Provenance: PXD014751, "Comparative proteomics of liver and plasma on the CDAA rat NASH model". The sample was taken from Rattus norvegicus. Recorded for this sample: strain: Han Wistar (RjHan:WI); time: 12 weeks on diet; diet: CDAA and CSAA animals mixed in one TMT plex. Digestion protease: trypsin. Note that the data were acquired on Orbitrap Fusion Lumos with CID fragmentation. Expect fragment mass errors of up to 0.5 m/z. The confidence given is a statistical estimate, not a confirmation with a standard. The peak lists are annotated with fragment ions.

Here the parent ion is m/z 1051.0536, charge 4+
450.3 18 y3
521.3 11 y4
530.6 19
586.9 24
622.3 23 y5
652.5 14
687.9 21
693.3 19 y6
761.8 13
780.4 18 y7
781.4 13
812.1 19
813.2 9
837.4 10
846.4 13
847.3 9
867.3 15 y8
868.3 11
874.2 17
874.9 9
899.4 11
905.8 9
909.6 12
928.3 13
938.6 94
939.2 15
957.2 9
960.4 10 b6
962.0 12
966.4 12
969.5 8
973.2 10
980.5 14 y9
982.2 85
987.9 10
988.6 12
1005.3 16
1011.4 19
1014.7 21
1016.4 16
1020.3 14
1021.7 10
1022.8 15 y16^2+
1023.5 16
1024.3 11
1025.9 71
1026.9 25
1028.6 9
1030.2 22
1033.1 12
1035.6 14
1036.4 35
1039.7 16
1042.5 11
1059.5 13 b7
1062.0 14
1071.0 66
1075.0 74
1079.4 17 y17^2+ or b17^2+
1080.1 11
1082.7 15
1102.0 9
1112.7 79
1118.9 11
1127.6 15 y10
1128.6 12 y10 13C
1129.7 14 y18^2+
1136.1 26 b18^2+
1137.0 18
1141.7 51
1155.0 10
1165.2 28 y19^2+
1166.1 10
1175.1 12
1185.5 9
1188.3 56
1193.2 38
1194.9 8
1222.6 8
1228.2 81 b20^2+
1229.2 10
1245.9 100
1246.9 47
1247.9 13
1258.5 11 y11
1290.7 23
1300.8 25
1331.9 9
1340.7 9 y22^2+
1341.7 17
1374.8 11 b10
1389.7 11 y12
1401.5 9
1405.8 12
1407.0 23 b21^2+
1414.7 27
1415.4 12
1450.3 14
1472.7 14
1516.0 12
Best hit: (+229.16)-QLMDNEVLMAFTSYATIILAK(+229.16)MMFLSSATAFQR (99%)
Theoretical neutral mass: 4200.1901 Da
Error: -1.1 ppm
Matched intensity: 20%
Cleavages seen: 19 of 32
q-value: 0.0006
From protein: Microsomal glutathione S-transferase 1 (Mgst1, P08011)
Position in protein: 6-38
Species: Rattus norvegicus
Precursor neutral mass: 4200.185 Da
Order not shown by the fragments: Q1-E6, L8-A10, T12-Y14, T16-I17, L19-A20, F31-R33